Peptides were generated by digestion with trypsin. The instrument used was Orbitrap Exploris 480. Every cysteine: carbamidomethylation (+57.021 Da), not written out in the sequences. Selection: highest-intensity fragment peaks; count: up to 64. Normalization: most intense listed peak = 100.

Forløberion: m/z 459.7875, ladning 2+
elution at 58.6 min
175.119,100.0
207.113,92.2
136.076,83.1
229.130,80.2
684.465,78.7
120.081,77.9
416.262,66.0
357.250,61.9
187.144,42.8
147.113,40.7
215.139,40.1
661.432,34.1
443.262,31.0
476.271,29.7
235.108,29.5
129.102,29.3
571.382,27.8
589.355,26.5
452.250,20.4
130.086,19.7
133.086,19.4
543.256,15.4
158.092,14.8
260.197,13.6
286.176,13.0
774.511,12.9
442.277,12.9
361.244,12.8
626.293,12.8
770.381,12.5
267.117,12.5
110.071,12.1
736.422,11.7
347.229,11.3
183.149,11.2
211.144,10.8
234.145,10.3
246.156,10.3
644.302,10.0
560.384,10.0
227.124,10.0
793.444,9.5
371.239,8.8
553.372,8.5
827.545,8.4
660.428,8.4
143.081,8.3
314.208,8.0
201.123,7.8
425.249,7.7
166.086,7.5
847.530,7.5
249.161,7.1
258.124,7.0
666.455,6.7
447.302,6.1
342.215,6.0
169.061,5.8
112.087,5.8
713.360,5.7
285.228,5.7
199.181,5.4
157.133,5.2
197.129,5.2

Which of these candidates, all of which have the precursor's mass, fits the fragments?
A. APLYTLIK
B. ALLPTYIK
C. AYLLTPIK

C
Number of matched b and y ions: 3 for A, 3 for B and 7 for C.

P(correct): 99%
Peak identities: 129.102 -> y1-H2O; 130.086 -> y1-NH3; 136.076 -> immonium Y; 147.113 -> y1; 207.113 -> a2; 235.108 -> b2; 260.197 -> y2; 357.250 -> y3; 443.262 -> b4-H2O; 553.372 -> y5-H2O; 571.382 -> y5; 666.455 -> y6-H2O; 684.465 -> y6; 847.530 -> y7